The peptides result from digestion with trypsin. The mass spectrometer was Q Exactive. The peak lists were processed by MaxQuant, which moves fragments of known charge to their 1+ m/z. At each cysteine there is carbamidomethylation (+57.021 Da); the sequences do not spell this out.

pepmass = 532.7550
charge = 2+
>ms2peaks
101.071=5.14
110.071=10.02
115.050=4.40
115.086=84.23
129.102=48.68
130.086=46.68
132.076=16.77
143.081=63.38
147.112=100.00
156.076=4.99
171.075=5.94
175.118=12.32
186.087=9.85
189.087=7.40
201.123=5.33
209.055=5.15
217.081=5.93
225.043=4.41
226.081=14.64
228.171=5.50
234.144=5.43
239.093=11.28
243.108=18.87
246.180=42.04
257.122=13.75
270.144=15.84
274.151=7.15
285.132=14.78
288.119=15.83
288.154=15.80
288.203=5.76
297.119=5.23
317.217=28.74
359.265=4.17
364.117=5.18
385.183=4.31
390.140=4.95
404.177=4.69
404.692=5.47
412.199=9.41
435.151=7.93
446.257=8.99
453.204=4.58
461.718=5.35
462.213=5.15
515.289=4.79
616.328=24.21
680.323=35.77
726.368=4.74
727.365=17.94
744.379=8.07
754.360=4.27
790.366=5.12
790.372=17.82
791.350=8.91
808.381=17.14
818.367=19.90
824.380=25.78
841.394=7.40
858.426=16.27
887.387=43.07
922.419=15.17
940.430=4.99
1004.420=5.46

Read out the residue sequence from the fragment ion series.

The precursor at m/z 532.7550, charge 2+, has a neutral mass of 1063.495 Da.

y fragments, read from the C-terminus, starting with one water and one proton (19.018):
y1 147.112: +128.094 = K
y2 246.180: +99.068 = V
y3 317.217: +71.037 = A
y4 446.257: +129.040 = E
y6 680.323: +234.066 = a gap consistent with M(+15.99) + S
y7 808.381: +128.058 = Q
y8 922.419: +114.038 = N
How far from the last y ion to MH+? 142.08 = possibly A + A

Starting from a proton (1.007), the b series reads from the N-terminus:
b2 143.081: +142.074 = possibly A + A
b3 257.122: +114.041 = N
b4 385.183: +128.061 = Q

Partial sequence: (142.074 Da)NQ(234.066 Da)EAVK.

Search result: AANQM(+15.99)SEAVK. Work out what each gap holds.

142.074 Da is AA, whose residues add up to 142.074.
234.066 Da is M(+15.99)S, whose residues add up to 234.067.
Whole peptide: calculated 1063.497 Da, measured 1063.495.

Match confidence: firm
Interpreted peaks:
101.071  immonium Q
115.086  a(2)+
129.102  y(1)-H2O+
130.086  y(1)-NH3+
143.081  b(2)+
147.112  y(1)+
186.087  internal AN
189.087  internal SE-CO
217.081  internal SE
228.171  y(2)-H2O+
243.108  internal NQ
246.180  y(2)+
257.122  b(3)+
288.119  internal SEA
317.217  y(3)+
364.117  internal M(+15.99)SE
385.183  b(4)+
390.140  internal NQM(+15.99)
404.692  y(7)++
435.151  internal M(+15.99)SEA
446.257  y(4)+
453.204  y(8)-NH3++
461.718  y(8)++
616.328  y(6)-CH4SO+
680.323  y(6)+
790.372  y(7)-H2O+
791.350  y(7)-NH3+
808.381  y(7)+
858.426  y(8)-CH4SO+
922.419  y(8)+